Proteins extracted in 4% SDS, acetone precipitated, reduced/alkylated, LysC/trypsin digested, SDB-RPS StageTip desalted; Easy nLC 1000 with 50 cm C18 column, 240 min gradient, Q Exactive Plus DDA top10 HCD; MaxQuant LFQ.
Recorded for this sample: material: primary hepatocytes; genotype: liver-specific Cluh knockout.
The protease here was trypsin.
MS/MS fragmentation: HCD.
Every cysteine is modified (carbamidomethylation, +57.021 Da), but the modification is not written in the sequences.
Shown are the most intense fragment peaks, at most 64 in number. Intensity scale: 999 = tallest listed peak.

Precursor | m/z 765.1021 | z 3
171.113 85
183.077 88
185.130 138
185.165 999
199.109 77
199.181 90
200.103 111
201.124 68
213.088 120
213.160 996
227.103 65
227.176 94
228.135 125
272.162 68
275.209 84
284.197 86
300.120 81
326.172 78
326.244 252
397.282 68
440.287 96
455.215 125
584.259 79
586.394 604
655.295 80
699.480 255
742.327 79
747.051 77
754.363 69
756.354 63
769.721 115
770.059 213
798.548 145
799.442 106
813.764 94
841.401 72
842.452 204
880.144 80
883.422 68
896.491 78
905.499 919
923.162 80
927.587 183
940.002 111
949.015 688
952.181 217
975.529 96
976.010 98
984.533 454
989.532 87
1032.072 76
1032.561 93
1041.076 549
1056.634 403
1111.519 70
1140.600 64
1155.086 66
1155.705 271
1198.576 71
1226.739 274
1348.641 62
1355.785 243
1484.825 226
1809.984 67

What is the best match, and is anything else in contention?
VLLASPDLQ(deam)EAVEEVLPTLKK
Reliability: 99%
Competing matches: n/a

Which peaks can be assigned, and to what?
mz,ion
171.113,internal AV
185.130,internal LA
185.165,a2
199.109,internal PT
199.181,internal LL-CO
213.088,internal PD
213.160,b2
227.176,internal LL
272.162,internal LAS
275.209,y2
300.120,internal SPD
326.172,internal PDL
326.244,b3
397.282,b4
440.287,internal PTLK
455.215,internal PDLQ(deam)
584.259,internal PDLQ(deam)E
586.394,y5
655.295,internal PDLQ(deam)EA
699.480,y6
798.548,y7
896.491,y16-H2O^2
905.499,y16^2
927.587,y8
940.002,y17-H2O^2
949.015,y17^2
975.529,y18-H2O^2
984.533,y18^2
1032.072,y19-H2O^2
1032.561,y19-NH3^2
1041.076,y19^2
1056.634,y9
1155.705,y10
1226.739,y11
1355.785,y12
1484.825,y13
1809.984,y16

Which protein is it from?
Long-chain fatty acid transport protein 2 (Slc27a2, O35488), residues 154 to 174.

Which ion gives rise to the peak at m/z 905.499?
The ion observed at m/z 905.499 is y16^2. It represents the last 16 residues (PDLQEAVEEVLPTLKK), charge 2+.

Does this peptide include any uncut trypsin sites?
After K20; 1 in total.